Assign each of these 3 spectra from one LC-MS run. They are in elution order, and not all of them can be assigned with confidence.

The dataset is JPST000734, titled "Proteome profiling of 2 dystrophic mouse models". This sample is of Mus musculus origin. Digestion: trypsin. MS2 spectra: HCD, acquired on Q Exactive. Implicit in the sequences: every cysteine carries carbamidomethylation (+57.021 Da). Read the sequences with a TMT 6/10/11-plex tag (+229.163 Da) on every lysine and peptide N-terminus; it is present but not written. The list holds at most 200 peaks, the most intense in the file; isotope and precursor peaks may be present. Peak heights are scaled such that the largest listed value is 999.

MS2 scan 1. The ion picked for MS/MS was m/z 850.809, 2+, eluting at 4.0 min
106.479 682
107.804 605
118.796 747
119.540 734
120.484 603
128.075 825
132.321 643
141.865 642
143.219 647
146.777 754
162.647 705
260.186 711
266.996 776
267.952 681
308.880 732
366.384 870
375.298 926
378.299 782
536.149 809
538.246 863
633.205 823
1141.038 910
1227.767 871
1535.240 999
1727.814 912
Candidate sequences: no confident match

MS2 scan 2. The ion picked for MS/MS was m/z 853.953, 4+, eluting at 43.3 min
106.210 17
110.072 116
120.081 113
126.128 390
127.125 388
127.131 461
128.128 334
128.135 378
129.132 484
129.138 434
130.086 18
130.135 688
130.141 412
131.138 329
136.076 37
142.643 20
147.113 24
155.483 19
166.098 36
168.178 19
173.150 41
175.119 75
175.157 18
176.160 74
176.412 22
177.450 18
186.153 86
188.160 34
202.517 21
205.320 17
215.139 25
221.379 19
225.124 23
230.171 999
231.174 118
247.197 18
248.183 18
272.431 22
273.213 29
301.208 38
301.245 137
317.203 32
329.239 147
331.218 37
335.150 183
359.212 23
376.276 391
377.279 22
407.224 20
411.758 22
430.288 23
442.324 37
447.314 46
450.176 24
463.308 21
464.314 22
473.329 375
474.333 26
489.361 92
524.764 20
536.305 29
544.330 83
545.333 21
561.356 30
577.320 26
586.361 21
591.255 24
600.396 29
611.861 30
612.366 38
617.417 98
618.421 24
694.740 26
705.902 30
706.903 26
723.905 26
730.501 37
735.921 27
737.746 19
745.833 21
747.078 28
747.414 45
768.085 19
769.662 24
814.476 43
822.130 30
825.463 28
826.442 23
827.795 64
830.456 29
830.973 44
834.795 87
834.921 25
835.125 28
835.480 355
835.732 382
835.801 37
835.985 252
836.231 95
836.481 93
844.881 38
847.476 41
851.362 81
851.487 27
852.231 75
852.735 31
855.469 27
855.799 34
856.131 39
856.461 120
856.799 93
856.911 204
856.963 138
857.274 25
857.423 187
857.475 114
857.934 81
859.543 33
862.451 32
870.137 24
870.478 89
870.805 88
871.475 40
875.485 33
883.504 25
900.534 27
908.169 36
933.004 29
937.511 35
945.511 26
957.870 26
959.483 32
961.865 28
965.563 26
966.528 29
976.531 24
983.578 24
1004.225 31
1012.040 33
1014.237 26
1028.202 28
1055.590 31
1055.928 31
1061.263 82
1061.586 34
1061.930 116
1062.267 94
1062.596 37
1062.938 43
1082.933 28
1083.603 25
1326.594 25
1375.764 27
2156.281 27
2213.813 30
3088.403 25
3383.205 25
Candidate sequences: unknown

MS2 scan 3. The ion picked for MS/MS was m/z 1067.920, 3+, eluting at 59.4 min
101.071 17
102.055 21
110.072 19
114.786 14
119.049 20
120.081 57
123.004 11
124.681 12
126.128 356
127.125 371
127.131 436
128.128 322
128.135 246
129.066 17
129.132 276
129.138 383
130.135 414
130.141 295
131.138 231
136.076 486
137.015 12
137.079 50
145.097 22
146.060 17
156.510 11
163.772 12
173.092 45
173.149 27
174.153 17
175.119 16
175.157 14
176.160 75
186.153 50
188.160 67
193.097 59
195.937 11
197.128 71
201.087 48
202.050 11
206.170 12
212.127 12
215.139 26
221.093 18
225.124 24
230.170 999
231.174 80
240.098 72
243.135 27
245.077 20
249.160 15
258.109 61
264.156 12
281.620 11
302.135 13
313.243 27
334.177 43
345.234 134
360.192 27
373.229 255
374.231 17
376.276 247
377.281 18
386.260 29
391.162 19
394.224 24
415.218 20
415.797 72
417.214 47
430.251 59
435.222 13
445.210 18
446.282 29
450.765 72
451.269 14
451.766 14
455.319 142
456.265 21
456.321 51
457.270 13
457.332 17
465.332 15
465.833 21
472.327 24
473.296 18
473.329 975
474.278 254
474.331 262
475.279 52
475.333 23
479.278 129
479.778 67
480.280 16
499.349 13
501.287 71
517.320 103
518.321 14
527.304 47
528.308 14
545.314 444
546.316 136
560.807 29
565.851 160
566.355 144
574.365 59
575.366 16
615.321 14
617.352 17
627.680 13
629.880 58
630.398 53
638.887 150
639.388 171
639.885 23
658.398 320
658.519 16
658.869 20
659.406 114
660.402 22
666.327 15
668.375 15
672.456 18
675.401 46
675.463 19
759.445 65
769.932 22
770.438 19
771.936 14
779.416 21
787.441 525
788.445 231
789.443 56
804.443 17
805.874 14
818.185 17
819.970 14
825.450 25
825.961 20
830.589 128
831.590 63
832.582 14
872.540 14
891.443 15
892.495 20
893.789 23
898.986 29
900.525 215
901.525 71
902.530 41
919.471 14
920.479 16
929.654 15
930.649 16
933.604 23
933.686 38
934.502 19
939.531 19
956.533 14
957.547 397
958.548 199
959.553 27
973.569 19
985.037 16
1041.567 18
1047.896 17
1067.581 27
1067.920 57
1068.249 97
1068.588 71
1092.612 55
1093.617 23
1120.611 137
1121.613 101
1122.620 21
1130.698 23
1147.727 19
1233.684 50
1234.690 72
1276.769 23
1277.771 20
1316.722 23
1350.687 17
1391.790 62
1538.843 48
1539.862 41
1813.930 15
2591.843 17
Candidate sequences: unidentified